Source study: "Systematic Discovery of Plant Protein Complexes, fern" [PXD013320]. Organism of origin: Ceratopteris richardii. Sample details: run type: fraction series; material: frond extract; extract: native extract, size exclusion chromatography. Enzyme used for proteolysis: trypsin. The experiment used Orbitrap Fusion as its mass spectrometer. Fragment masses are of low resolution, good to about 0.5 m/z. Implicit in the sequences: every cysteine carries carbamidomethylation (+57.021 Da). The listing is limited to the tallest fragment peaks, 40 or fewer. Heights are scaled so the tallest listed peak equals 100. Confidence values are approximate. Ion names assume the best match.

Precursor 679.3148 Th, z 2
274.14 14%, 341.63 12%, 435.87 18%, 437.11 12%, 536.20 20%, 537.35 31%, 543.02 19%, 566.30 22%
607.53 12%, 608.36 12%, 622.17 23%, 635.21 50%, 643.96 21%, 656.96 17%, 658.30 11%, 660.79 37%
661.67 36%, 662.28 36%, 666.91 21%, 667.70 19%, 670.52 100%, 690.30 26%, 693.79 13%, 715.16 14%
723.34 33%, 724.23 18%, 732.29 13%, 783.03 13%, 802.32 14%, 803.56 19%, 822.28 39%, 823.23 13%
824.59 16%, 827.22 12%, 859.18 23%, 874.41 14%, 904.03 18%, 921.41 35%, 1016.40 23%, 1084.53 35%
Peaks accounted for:
- 274.14: b2
- 536.20: b4
- 537.35: y4
- 543.02: y9 2+
- 608.36: y5
- 635.21: b5
- 670.52: precursor-H2O 2+
- 723.34: y6
- 724.23: y6 13C
- 732.29: b6-H2O
- 822.28: y7
- 823.23: y7 13C
- 921.41: y8
- 1084.53: y9
Proposed sequence: SWYVVDATNM(+15.99)R 0.99
Molecular formula: C59H88N16O19S
Monoisotopic mass: 1356.6132 Da
Matched intensity: 47%
Backbone bonds with an ion: 6 of 10
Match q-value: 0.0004
Species: Ceratopteris richardii
Observed mass: 1356.615 Da